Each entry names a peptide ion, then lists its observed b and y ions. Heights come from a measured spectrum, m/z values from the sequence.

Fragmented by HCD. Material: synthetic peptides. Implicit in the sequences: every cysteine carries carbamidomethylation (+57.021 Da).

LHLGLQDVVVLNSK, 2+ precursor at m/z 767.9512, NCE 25
234.145	91	y(2)
251.150	999	b(2)
348.188	136	y(3)
364.234	545	b(3)
421.256	91	b(4)
461.272	182	y(4)
534.340	136	b(5)
560.340	136	y(5)
659.409	91	y(6)
662.398	91	b(6)
711.409	454	y(13)²⁺
758.477	91	y(7)
777.425	91	b(7)
873.504	136	y(8)
876.494	91	b(8)
975.562	136	b(9)
1001.563	182	y(9)
1074.631	136	b(10)
1114.647	45	y(10)
1171.668	454	y(11)
1187.715	91	b(11)
1284.752	636	y(12)

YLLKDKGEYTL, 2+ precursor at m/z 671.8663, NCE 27
132.102	80	y(1)
233.150	480	y(2)
277.155	999	b(2)
390.239	120	b(3)
396.213	80	y(3)
474.263	40	b(8)²⁺
477.251	80	y(8)²⁺
533.793	480	y(9)²⁺
555.795	120	b(9)²⁺
590.335	200	y(10)²⁺
606.319	480	b(10)²⁺
633.361	80	b(5)
710.372	120	y(6)
761.456	80	b(6)
818.477	40	b(7)
825.399	400	y(7)
947.520	320	b(8)
953.494	639	y(8)
1066.578	879	y(9)
1110.583	400	b(9)
1211.631	80	b(10)

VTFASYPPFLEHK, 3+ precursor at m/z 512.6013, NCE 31
147.113	100	y(1)
201.123	330	b(2)
284.172	130	y(2)
348.192	20	b(3)
385.713	60	y(6)²⁺
413.214	30	y(3)
434.240	889	y(7)²⁺
506.261	20	b(5)
515.771	70	y(8)²⁺
526.298	80	y(4)
559.287	40	y(9)²⁺
594.806	70	y(10)²⁺
668.340	40	y(11)²⁺
669.324	20	b(6)
673.367	110	y(5)
718.864	20	y(12)²⁺
770.420	559	y(6)
867.472	999	y(7)
1030.536	80	y(8)
1117.568	150	y(9)
1188.605	80	y(10)

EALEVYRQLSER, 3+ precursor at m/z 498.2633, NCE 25
175.119	30	y(1)
201.087	70	b(2)
314.171	10	b(3)
391.194	120	y(3)
394.722	110	y(6)²⁺
476.254	729	y(7)²⁺
504.278	40	y(4)
525.788	999	y(8)²⁺
590.309	989	y(9)²⁺
632.336	40	y(5)
646.852	480	y(10)²⁺
682.370	80	y(11)²⁺

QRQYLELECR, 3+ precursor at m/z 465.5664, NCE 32
175.119	150	y(1)
207.116	30	b(3)²⁺
285.167	110	b(2)
288.648	90	b(4)²⁺
289.142	60	y(4)²⁺
335.150	569	y(2)
345.190	20	b(5)²⁺
413.226	350	b(3)
464.192	529	y(3)
576.289	859	b(4)
577.276	999	y(4)
633.817	20	y(9)²⁺
689.373	260	b(5)
706.319	909	y(5)
818.416	290	b(6)
819.403	160	y(6)